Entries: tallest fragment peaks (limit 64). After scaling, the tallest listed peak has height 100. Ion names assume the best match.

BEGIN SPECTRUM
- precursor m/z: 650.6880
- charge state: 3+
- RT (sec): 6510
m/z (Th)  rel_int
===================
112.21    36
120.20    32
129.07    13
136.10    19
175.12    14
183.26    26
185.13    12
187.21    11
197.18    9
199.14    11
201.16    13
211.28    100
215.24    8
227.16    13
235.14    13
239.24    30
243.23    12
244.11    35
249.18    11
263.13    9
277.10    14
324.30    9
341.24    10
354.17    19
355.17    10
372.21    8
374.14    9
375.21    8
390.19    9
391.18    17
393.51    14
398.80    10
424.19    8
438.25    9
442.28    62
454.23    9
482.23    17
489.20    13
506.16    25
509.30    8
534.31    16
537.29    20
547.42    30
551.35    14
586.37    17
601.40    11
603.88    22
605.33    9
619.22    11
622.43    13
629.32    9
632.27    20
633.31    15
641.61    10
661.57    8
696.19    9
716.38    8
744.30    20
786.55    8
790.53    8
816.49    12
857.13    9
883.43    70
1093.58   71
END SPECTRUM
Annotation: 175.12 y1, 534.31 y4, 883.43 y7, 442.28 y7^2+, 1093.58 y9, 547.42 y9^2+, 603.88 y10^2+, 661.57 y11^2+, 239.24 b2, 354.17 b3, 482.23 b4, 629.32 b5, 744.30 b6, 632.27 y5-NH3, 454.23 a4, 716.38 a6, 211.28 y3^2+ or a2, 120.20 F immonium
Interpretation: (+26)-VLDQFDIPLPHDLFVR (90%)
Mass error: +0.6 ppm | Explained intensity: 48% | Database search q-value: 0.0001 | Observed mass: 1949.042 Da | Order not fixed by the main ion series: V1-L2, P8-L9, P10-D12, L13-V15

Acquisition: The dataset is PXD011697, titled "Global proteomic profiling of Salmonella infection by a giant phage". The biological material was derived from Salmonella phage SPN3US. Experimental condition: material: cells; medium: M9CA medium with glucose. Proteins were cut into peptides with trypsin. Instrument = Orbitrap Fusion Lumos. Low-resolution MS/MS; allow 0.5 m/z on fragment masses.